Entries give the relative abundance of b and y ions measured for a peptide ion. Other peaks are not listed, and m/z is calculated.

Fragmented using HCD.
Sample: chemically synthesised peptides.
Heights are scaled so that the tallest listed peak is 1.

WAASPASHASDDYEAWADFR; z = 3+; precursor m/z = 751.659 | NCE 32
(175.119; 0.263) y1
(258.124; 0.420) b2
(322.187; 1.000) y2
(329.161; 0.151) b3
(416.193; 0.044) b4
(437.214; 0.101) y3
(508.251; 0.238) y4
(694.331; 0.218) y5
(765.368; 0.332) y6
(791.831; 0.128) y13^2
(835.348; 0.046) y14^2
(870.866; 0.042) y15^2
(894.410; 0.146) y7
(919.392; 0.282) y16^2
(962.908; 0.102) y17^2
(998.427; 0.144) y18^2
(1033.946; 0.088) y19^2
(1057.474; 0.172) y8
(1172.501; 0.118) y9
(1287.528; 0.112) y10
(1374.560; 0.291) y11
(1445.597; 0.252) y12
(1582.656; 0.068) y13

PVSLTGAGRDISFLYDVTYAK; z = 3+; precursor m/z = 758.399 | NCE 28
(147.113; 0.053) y1
(197.128; 0.422) b2
(218.150; 0.072) y2
(284.160; 0.198) b3
(381.213; 0.069) y3
(397.245; 0.065) b4
(477.754; 0.049) b10^2
(482.261; 0.064) y4
(486.755; 0.010) y8^2
(498.292; 0.052) b5
(534.296; 0.033) b11^2
(560.290; 0.011) y9^2
(577.812; 0.071) b12^2
(581.329; 0.083) y5
(626.351; 0.011) b7
(651.346; 0.045) b13^2
(696.356; 0.071) y6
(707.888; 0.049) b14^2
(789.420; 0.022) b15^2
(824.422; 0.049) y14^2
(846.933; 0.047) b16^2
(859.420; 0.156) y7
(859.941; 0.038) y15^2
(888.452; 0.263) y16^2
(896.467; 0.017) b17^2
(938.976; 0.363) y17^2
(946.991; 0.013) b18^2
(954.500; 0.017) b10
(972.504; 0.057) y8
(995.518; 0.123) y18^2
(1039.034; 1.000) y19^2
(1067.584; 0.017) b11
(1088.568; 0.177) y20^2
(1119.572; 0.032) y9
(1154.616; 0.020) b12
(1206.604; 0.034) y10
(1301.685; 0.013) b13
(1414.769; 0.010) b14

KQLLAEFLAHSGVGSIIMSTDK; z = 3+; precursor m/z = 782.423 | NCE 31
(147.113; 0.328) y1
(257.161; 0.267) b2
(262.140; 0.259) y2
(363.187; 0.284) y3
(370.245; 0.354) b3
(415.742; 0.078) b7^2
(450.219; 0.572) y4
(483.329; 0.202) b4
(554.366; 0.093) b5
(576.332; 0.409) b10^2
(581.260; 0.467) y5
(619.848; 0.385) b11^2
(648.359; 0.211) b12^2
(666.335; 0.621) y13^2
(683.409; 0.139) b6
(694.344; 0.345) y6
(697.893; 0.332) b13^2
(701.853; 0.184) y14^2
(726.404; 0.105) b14^2
(758.395; 0.159) y15^2
(769.920; 0.154) b15^2
(807.428; 0.116) y7
(826.462; 0.147) b16^2
(830.477; 0.205) b7
(831.930; 0.267) y16^2
(883.004; 0.234) b17^2
(894.460; 0.191) y8
(896.451; 0.308) y17^2
(931.969; 0.544) y18^2
(943.561; 0.180) b8
(948.524; 0.080) b18^2
(951.482; 0.664) y9
(988.512; 0.572) y19^2
(1014.598; 0.563) b9
(1045.054; 1.000) y20^2
(1050.550; 0.180) y10
(1100.078; 0.128) b21^2
(1107.571; 0.577) y11
(1109.083; 0.507) y21^2
(1194.604; 0.885) y12
(1331.662; 0.295) y13
(1402.699; 0.224) y14

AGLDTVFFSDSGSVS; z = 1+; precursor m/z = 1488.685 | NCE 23
(357.177; 0.062) b4
(436.204; 0.020) y5
(458.225; 0.053) b5
(551.231; 0.023) y6
(557.293; 0.284) b6
(638.263; 0.094) y7
(704.361; 0.461) b7
(785.331; 0.555) y8
(851.430; 0.815) b8
(932.400; 1.000) y9
(938.462; 0.333) b9
(1031.468; 0.108) y10
(1053.489; 0.572) b10
(1132.516; 0.072) y11
(1140.521; 0.445) b11
(1197.542; 0.313) b12
(1247.543; 0.023) y12
(1284.574; 0.579) b13
(1360.627; 0.021) y13
(1383.643; 0.740) b14

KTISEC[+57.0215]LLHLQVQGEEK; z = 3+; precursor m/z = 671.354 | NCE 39
(147.113; 1.000) y1
(230.150; 0.216) b2
(276.155; 0.569) y2
(343.234; 0.099) b3
(405.198; 0.134) y3
(462.219; 0.635) y4
(534.278; 0.166) y9^2
(541.787; 0.211) b9^2
(559.309; 0.055) b5
(590.278; 0.384) y5
(598.329; 0.125) b10^2
(662.358; 0.185) b11^2
(689.346; 0.417) y6
(719.339; 0.087) b6
(727.377; 0.131) y12^2
(804.432; 0.084) b14^2
(817.405; 0.335) y7
(832.423; 0.186) b7
(835.414; 0.203) y14^2
(930.489; 0.504) y8
(945.507; 0.218) b8
(1067.548; 0.639) y9
(1180.632; 0.182) y10
(1195.650; 0.144) b10
(1293.716; 0.094) y11